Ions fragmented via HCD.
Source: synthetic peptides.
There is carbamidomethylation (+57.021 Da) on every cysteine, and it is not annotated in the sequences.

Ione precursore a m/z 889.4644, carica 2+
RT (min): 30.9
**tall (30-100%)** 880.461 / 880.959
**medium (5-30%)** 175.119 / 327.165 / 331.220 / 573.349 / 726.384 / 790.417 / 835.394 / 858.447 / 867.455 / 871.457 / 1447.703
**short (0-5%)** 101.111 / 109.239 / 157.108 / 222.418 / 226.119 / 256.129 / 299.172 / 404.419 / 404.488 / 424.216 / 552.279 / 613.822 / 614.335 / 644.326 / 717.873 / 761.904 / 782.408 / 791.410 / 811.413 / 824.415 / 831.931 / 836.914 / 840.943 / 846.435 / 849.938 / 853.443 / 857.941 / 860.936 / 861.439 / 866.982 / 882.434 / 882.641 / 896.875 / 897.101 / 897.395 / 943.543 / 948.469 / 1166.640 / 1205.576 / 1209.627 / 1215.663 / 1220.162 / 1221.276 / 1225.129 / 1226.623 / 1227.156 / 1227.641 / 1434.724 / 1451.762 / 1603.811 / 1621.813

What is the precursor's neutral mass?
The value is 1776.914 Da, the product of (m/z − 1.00728) and 2.

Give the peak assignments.
880.959 → p-NH3(2+)
880.461 → p-H2O(2+)
726.384 → y12(2+)
331.220 → y2
175.119 → y1
790.417 → y14(2+)
327.165 → b4
573.349 → y4
1447.703 → b14
835.394 → b9
943.543 → y7
552.279 → b6
1603.811 → b15
1209.627 → y10-NH3
613.822 → y10(2+)
761.904 → y13(2+)
831.931 → y15-H2O(2+)
226.119 → int. PQ
717.873 → y12-NH3(2+)
840.943 → y15(2+)
299.172 → a4
256.129 → b3
1451.762 → y12
1434.724 → y12-NH3
1205.576 → b12
424.216 → b5
157.108 → y1-H2O
948.469 → b10

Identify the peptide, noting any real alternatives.
PTGAPQPGELQELERR
Confidence in the match: high

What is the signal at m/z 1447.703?
The m/z 1447.703 peak is b14, meaning the first 14 residues (PTGAPQPGELQELE), charge 1+.

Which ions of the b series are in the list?
b3, b4, b5, b6, b9, b10, b12, b14 and b15.